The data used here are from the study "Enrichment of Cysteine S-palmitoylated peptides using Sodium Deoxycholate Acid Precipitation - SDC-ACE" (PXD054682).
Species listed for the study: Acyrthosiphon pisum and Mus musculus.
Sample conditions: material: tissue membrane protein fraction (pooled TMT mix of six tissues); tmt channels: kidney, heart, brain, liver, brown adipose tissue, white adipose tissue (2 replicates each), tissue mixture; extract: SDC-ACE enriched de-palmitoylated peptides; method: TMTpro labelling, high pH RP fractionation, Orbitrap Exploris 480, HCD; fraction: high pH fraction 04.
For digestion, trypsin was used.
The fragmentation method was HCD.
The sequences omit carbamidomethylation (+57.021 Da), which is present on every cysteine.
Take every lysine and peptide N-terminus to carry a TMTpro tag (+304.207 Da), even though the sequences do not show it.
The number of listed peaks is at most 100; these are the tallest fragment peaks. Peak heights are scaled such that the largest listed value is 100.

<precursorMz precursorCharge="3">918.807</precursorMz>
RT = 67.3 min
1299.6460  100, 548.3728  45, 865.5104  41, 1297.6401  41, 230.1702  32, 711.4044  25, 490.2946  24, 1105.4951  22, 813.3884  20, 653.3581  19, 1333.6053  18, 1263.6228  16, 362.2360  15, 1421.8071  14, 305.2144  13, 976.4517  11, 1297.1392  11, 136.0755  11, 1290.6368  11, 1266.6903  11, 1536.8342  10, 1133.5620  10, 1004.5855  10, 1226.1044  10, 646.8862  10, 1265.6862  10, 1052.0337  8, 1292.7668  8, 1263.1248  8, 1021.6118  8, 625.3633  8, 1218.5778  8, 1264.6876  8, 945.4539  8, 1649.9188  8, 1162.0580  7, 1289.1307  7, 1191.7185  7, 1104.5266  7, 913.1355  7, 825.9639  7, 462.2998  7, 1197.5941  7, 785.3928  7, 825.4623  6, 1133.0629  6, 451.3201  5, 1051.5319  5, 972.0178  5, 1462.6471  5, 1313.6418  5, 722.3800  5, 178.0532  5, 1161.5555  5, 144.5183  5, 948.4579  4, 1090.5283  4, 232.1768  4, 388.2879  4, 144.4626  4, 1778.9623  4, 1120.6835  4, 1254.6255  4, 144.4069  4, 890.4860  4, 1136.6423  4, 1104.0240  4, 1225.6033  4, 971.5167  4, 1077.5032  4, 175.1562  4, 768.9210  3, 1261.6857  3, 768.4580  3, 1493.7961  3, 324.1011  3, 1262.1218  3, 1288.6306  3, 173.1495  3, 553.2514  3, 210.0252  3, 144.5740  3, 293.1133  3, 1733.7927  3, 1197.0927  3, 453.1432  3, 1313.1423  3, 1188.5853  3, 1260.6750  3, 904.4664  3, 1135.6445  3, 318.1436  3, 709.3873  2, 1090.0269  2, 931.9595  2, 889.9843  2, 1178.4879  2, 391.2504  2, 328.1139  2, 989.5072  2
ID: GQYCYELDETAVRPGYPK (0.99)
PTMs: only the fixed ones; Elemental formula: C111[13C]14H190N26[15N]4O37S; Explained intensity: 57%; Cleavages seen: 16 of 17; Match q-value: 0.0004
Ions assigned: 136.0755 [Y immonium], 293.1133 [internal-YE], 305.2144 [tag ion], 318.1436 [internal-PGY], 324.1011 [internal-YC], 362.2360 [b1+], 451.3201 [y1+], 453.1432 [internal-CYE], 462.2998 [a2+], 490.2946 [b2+], 548.3728 [y2+], 625.3633 [a3+], 646.8862 [y9++], 653.3581 [b3+], 711.4044 [y10++], 768.4580 [y4+], 768.9210 [y11++], 785.3928 [a4+], 813.3884 [b4+], 825.4623 [y12++], 825.9639 [y12++ M+1], 865.5104 [y5+], 889.9843 [y13++], 890.4860 [y13++ M+1], 913.1355 [p-NH3+++], 945.4539 [b13++], 948.4579 [a5+], 971.5167 [y14++], 972.0178 [y14++ M+1], 976.4517 [b5+], 1004.5855 [y6-NH3+], 1021.6118 [y6+], 1051.5319 [y15++], 1052.0337 [y15++ M+1], 1077.5032 [a6+], 1104.0240 [b16++], 1104.5266 [b16++ M+1], 1105.4951 [b6+], 1120.6835 [y7+], 1133.0629 [y16++], 1133.5620 [y16++ M+1], 1188.5853 [y17-NH3++], 1191.7185 [y8+], 1197.0927 [y17++], 1197.5941 [y17++ M+1], 1218.5778 [b7+], 1292.7668 [y9+], 1333.6053 [b8+], 1421.8071 [y10+], 1462.6471 [b9+], 1536.8342 [y11+], 1649.9188 [y12+], 1733.7927 [b12+], 1778.9623 [y13+]